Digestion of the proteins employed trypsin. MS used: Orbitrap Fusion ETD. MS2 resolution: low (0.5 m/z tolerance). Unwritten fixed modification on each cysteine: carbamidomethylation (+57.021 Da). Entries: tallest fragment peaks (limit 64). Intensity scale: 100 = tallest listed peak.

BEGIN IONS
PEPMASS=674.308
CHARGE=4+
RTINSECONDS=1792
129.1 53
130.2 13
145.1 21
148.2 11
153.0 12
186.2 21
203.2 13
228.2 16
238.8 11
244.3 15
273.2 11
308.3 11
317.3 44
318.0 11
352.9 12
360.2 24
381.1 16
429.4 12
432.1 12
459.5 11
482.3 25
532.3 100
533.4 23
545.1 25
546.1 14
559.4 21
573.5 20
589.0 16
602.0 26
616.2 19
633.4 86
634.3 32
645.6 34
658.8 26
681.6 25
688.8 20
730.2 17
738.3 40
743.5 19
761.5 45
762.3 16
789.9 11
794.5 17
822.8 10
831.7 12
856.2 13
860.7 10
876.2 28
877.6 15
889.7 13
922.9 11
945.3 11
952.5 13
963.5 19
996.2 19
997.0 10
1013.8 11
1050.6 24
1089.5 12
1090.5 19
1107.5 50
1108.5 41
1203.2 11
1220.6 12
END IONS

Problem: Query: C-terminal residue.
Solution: K, that is, lysine.

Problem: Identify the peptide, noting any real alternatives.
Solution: AGGSGGSDDHRYSNLIGSSDGATGDRGK (0.99)

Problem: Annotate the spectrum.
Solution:
- 532.3: y5
- 633.4: y6
- 129.1: b2
- 1107.5: y12
- 761.5: y8
- 317.3: y6++
- 1108.5: y12 M+1
- 738.3: b15++
- 645.6: b20+++
- 634.3: y6 M+1
- 482.3: y10++
- 681.6: b14++
- 1050.6: y11
- 360.2: y3
- 533.4: y5 M+1
- 186.2: b3
- 963.5: y10
- 1090.5: y12-NH3
- 996.2: y19++ or b21++
- 794.5: b16++
- 762.3: y8 M+1
- 1220.6: y13
- 1089.5: y12-H2O
- 352.9: y7++ or b9++
- 273.2: b4

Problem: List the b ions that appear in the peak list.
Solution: b2, b3, b4, b14, b15, b16 and b20.

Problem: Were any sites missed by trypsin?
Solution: The count is 2, after R11 and R26.

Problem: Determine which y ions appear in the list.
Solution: y3, y5, y6, y8, y10, y11, y12 and y13.

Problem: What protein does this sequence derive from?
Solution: Pectate lyase (SAMN02927916_1365, A0ABY0LHB7, Flavobacterium anhuiense), residues 217 to 244.